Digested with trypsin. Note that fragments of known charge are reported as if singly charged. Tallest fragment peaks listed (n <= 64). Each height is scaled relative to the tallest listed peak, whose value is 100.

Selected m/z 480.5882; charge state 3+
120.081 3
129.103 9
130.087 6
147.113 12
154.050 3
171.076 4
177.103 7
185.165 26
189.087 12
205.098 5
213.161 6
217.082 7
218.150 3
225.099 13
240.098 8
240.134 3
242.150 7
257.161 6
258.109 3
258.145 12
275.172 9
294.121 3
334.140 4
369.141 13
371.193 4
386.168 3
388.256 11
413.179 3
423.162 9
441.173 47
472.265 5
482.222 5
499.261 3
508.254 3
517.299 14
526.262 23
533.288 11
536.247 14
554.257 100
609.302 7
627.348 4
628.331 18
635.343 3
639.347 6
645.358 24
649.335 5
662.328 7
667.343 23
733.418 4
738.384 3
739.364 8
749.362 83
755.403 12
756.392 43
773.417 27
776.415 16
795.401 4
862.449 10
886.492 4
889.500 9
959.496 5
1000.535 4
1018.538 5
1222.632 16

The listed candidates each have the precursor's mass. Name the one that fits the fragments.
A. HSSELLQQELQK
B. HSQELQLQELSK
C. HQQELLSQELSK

Option A, HSSELLQQELQK. The matched b and y ions number 12 for A, 2 for B and 1 for C.

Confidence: 99%
Marked peaks: y1-H2O at 129.103 | y1-NH3 at 130.087 | y1 at 147.113 | internal-SE-CO at 189.087 | internal-SE at 217.082 | b2 at 225.099 | internal-QE-H2O at 240.098 | internal-LQ at 242.150 | y2-H2O at 257.161 | internal-QE at 258.109 | y2-NH3 at 258.145 | y2 at 275.172 | b3-H2O at 294.121 | internal-QEL at 371.193 | internal-QQE at 386.168 | y3 at 388.256 | a4 at 413.179 | b4-H2O at 423.162 | b4 at 441.173 | y4 at 517.299 | a5 at 526.262 | b5-H2O at 536.247 | b5 at 554.257 | y5-H2O at 627.348 | y5-NH3 at 628.331 | a6 at 639.347 | y5 at 645.358 | b6-H2O at 649.335 | b6 at 667.343 | y6-H2O at 755.403 | y6-NH3 at 756.392 | y6 at 773.417 | b7 at 795.401 | y7 at 886.492